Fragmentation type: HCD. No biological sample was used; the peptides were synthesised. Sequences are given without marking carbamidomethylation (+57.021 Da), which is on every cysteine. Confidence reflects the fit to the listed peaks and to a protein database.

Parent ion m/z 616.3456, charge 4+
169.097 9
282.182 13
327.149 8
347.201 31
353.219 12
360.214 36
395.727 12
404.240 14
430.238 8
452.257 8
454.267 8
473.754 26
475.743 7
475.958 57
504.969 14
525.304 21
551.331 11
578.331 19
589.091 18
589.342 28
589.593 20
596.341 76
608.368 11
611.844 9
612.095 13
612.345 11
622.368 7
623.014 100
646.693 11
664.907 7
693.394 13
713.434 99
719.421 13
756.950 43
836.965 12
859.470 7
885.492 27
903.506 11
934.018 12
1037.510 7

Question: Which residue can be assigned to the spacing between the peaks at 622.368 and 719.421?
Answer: The observed gap, 97.053, agrees with the residue mass of proline (P), 97.053.

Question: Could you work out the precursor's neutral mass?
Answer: Neutral mass = 4 × (m/z − 1.00728) = 2461.353 Da.

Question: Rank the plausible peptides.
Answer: APLATAAPPCSPLLKAPSPAGPLHK (prob. 98%)

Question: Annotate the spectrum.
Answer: 623.014: y18 3+ | 713.434: y14 2+ | 596.341: b7 | 475.958: y14 3+ | 756.950: y15 2+ | 360.214: y7 2+ | 885.492: y17 2+ | 525.304: b6 | 578.331: b7-H2O | 504.969: y15 3+ | 719.421: y7 | 612.095: precursor-NH3 4+ | 282.182: b3 | 693.394: b8 | 353.219: b4 | 836.965: y16 2+ | 934.018: y18 2+ | 612.345: precursor-NH3 4+ iso1 | 903.506: y9 | 551.331: y5 | 608.368: y12 2+ | 646.693: y19 3+ | 169.097: b2 | 611.844: precursor-H2O 4+ | 454.267: b5 | 452.257: y9 2+ | 622.368: y6 | 664.907: y13 2+ | 1037.510: b11

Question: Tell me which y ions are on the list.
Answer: y5, y6, y7, y9, y12, y13, y14, y15, y16, y17, y18 and y19.

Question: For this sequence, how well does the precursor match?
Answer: We calculate m/z 616.3452, so the error is +0.7 ppm.

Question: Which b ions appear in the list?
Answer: b2, b3, b4, b5, b6, b7, b8 and b11.

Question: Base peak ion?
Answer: That's y18 3+ at m/z 623.014, in other words the last 18 residues (PPCSPLLKAPSPAGPLHK), charge 3+.